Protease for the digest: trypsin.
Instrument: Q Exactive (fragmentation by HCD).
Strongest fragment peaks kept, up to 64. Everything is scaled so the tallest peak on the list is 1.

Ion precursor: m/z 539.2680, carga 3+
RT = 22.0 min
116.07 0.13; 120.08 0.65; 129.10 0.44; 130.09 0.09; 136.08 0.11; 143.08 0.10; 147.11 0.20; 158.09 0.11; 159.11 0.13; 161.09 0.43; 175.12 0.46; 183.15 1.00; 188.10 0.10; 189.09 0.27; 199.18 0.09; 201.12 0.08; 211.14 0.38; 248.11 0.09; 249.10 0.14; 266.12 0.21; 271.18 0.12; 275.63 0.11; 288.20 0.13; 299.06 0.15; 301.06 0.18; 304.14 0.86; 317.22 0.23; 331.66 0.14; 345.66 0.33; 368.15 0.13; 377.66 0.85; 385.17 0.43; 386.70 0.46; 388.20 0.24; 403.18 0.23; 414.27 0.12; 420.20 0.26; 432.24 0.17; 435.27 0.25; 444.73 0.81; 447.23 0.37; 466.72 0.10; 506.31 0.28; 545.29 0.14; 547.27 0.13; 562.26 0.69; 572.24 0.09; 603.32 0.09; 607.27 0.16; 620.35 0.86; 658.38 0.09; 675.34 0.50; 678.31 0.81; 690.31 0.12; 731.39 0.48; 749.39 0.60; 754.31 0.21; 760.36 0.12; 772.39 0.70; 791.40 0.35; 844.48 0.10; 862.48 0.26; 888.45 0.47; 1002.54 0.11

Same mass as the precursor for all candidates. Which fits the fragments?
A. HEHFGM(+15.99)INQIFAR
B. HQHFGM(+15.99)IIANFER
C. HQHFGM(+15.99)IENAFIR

HQHFGM(+15.99)IENAFIR, option C. Matched fragment ions of the b and y series: 3 for A, 10 for B and 14 for C.

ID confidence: 99%
Fragment annotation: 120.08 [imm. F] | 158.09 [y1-NH3+] | 175.12 [y1+] | 248.11 [b2-H2O+] | 249.10 [b2-NH3+] | 266.12 [b2+] | 271.18 [y2-NH3+] | 275.63 [b4++] | 288.20 [y2+] | 304.14 [b5++] | 377.66 [b6++] | 385.17 [b3-H2O+] | 403.18 [b3+] | 435.27 [y3+] | 506.31 [y4+] | 603.32 [y5-NH3+] | 607.27 [b5+] | 620.35 [y5+] | 690.31 [b6-CH4SO+] | 731.39 [y6-H2O+] | 749.39 [y6+] | 754.31 [b6+] | 862.48 [y7+] | 1002.54 [y9-CH4SO+]
Likely co-fragmented peptide: SVKVTTDIPLDSNAR/3 at m/z 539.29, with 414.27 [b4+] | 447.23 [y4+] | 562.26 [y5+] | 675.34 [y6+] | 772.39 [y7+] | 844.48 [b8+]